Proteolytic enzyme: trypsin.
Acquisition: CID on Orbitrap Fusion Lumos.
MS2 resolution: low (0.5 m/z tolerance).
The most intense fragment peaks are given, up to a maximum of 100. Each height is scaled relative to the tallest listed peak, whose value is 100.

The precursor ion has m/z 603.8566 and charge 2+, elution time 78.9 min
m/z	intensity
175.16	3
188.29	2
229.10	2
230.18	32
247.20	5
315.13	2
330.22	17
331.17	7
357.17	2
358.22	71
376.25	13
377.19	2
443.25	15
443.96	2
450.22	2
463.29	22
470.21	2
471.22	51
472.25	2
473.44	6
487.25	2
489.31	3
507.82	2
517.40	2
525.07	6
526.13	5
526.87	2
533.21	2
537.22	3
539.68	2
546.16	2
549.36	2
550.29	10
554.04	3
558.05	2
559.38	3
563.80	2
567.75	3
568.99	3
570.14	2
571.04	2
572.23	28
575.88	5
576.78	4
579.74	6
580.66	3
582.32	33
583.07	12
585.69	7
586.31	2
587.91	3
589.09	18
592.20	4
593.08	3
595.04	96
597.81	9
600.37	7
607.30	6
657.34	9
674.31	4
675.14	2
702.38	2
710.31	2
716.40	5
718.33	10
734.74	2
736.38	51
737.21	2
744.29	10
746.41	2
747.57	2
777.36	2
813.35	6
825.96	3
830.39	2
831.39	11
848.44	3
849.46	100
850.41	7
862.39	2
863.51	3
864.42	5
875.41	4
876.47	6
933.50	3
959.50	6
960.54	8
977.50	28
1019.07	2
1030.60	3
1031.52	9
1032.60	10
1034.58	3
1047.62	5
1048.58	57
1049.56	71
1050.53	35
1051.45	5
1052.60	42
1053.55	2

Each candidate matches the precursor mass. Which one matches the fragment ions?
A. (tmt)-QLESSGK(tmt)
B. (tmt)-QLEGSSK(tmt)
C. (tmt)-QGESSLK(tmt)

(B)

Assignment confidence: 0.99
Explained peaks: a1 330.22, b1 358.22, y1 376.25, y1+i 377.19, a2 443.25, y2 463.29, b2 471.22, b2+i 472.25, y3 550.29, a3 572.23, b3-H2O 582.32, precursor-H2O(2+) 595.04, b3 600.37, y4 607.30, b4 657.34, a5 716.40, y5-H2O 718.33, y5 736.38, y5+i 737.21, b5 744.29, b6-H2O 813.35, b6 831.39, y6 849.46, y6+i 850.41